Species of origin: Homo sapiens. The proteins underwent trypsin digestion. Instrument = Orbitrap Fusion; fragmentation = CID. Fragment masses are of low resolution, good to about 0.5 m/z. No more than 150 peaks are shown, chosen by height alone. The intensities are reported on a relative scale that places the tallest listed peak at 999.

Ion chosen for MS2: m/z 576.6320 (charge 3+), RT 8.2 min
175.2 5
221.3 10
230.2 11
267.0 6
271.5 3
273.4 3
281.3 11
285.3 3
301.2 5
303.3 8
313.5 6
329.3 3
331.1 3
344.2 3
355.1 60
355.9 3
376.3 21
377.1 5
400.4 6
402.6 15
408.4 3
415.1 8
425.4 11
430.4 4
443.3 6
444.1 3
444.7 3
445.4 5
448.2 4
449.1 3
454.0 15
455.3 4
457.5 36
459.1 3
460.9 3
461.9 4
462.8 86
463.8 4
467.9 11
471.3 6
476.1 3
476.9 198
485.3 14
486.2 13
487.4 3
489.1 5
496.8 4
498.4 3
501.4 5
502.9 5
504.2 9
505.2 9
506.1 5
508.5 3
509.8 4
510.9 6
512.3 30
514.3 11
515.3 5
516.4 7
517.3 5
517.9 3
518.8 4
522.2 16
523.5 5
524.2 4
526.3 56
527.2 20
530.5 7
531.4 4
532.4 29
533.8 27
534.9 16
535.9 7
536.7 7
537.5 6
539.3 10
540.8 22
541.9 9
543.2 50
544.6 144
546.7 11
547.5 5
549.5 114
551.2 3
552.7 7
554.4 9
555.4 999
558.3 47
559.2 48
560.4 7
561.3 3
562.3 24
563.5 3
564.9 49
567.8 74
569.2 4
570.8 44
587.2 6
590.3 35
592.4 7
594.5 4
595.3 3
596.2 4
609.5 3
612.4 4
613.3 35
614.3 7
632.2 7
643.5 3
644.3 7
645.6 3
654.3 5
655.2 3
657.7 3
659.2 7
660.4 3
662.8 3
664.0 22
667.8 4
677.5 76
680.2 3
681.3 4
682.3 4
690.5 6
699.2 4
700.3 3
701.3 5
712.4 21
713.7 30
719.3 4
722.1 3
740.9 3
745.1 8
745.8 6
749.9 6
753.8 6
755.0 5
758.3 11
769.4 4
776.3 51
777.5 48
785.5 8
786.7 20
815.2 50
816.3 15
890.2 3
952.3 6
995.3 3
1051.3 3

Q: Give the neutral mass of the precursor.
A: 1726.874 Da, found by subtracting 1.00728 from the m/z and multiplying the difference by 3.

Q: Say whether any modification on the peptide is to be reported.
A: Yes, the peptide has a TMT 6/10/11-plex tag on the N-terminus and oxidation on M12.

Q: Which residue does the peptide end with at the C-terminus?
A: Arginine, symbol R.

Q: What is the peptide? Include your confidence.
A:
1. [+229.1629]-ANATGGGGHVQM[+15.9949]VQR 0.99

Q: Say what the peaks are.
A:
ion	m/z
y7^2+	457.5
b9^2+ or y14^3+	476.9
b10^2+	526.3
y4	549.5
parent-H2O^3+	570.8
b11^2+	590.3
b12^2+	664.0
y5	677.5
b13^2+	713.7
y6	776.3
b8	815.2
b8 isotope	816.3

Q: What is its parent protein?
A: Polyunsaturated fatty acid 5-lipoxygenase (ALOX5, P09917), residues 425 to 439.

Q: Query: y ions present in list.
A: y4, y5, y6 and y7.